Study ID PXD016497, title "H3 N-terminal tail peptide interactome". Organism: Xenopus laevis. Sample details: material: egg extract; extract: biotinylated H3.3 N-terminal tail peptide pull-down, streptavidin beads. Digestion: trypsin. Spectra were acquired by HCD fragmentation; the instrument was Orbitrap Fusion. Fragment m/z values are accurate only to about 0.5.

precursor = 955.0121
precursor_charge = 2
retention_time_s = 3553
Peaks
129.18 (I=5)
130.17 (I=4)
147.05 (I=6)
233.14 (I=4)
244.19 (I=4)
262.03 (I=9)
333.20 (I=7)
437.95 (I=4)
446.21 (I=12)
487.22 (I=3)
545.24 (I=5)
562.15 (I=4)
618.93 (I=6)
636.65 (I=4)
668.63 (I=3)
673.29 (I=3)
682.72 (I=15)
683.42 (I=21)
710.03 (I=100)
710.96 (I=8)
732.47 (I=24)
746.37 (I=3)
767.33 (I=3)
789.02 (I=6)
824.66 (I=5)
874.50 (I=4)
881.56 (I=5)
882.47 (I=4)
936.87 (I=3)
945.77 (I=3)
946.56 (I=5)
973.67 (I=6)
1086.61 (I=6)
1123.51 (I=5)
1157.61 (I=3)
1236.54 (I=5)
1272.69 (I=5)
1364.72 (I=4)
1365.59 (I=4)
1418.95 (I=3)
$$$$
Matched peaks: y1 +K (147.05), y2 +D (262.03), y3 +A (333.20), y4 +L (446.21), y5 +V (545.24), y6 +Q (673.29), y12 (1418.95), y12^2 (710.03), y13^2 +D (767.33), b9 (1123.51), b10 +I (1236.54), b11 +Q (1364.72), b11^2 (682.72), b12^2 +V (732.47), y1-18 (129.18), a2 (233.14), b11 isotope (1365.59)
ID: FIDDPRHIEIQVLADK - confident, 99%
Chemical formula: C86H137N23O26
Theoretical neutral mass: 1908.0105 Da
Matched intensity: 64%
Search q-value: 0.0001
Protein: Propionyl-CoA carboxylase alpha chain, mitochondrial (pcca.L, A0A1L8HH71)
Location: 259-274
Protein's organism: Xenopus laevis
Neutral mass: 1908.010 Da